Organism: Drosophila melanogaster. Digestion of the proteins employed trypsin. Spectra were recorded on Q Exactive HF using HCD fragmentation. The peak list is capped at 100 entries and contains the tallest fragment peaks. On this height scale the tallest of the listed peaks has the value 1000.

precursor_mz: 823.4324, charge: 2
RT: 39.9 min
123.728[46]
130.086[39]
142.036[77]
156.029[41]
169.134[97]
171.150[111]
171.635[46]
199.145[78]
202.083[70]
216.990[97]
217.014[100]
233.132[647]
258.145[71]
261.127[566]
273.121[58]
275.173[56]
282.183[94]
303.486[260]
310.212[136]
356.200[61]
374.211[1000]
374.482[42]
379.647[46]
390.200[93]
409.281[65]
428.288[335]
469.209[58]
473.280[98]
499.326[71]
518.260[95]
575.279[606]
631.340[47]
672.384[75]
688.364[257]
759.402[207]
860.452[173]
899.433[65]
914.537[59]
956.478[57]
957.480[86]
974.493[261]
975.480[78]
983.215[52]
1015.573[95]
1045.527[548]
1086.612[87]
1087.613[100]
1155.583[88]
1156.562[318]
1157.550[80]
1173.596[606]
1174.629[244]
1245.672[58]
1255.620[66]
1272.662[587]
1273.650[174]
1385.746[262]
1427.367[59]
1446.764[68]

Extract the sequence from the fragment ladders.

The precursor, m/z 823.4324 with charge state 2+, has neutral mass 1644.850 Da.

y ions: C-terminus first, starting mass water plus a proton (19.018):
y2 275.173: +256.155 = a gap that may be K + Q (this step gives no order)
y3 390.200: +115.027 = D
y4 518.260: +128.060 = Q
y5 575.279: +57.019 = G
y6 688.364: +113.085 = L/I
y7 759.402: +71.038 = A
y8 860.452: +101.050 = T
y9 974.493: +114.041 = N
y10 1045.527: +71.034 = A
y11 1173.596: +128.069 = Q
y12 1272.662: +99.066 = V
y13 1385.746: +113.084 = L/I
Last y -> MH+ (whole peptide): 260.11 = a gap that may be L/I + M(+15.99), or P + Y (this step gives no order)

Start at 1.007 (a proton) and follow the b series from the N-terminus:
b2 261.127: +260.120 = a gap that may be L/I + M(+15.99), or P + Y (this step gives no order)
b3 374.211: +113.084 = L/I
b4 473.280: +99.069 = V
b6 672.384: +199.104 = a gap that may be A + Q (this step gives no order)

Combined: <gap 260.120>LVQANTALGQD<gap 256.155>. These steps give only the mass of each gap. L stands for leucine or isoleucine, which have the same mass.

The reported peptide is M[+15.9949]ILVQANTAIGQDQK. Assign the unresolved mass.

M[+15.9949]I weighs 260.119, for the gap of 260.120.
QK weighs 256.154, for the gap of 256.155.
The whole peptide comes to 1644.851 Da, against 1644.850 measured.

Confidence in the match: 99%
Fragment assignments: 275.17 (y2); 390.20 (y3); 518.26 (y4); 575.28 (y5); 688.36 (y6); 759.40 (y7); 860.45 (y8); 974.49 (y9); 1045.53 (y10); 1173.60 (y11); 1272.66 (y12); 1385.75 (y13); 261.13 (b2); 374.21 (b3); 473.28 (b4); 672.38 (b6); 130.09 (y1-NH3); 258.15 (y2-NH3); 956.48 (y9-H2O); 957.48 (y9-NH3); 1155.58 (y11-H2O); 1156.56 (y11-NH3); 1255.62 (y12-NH3); 310.21 (b3-CH4SO); 356.20 (b3-H2O); 409.28 (b4-CH4SO); 233.13 (a2)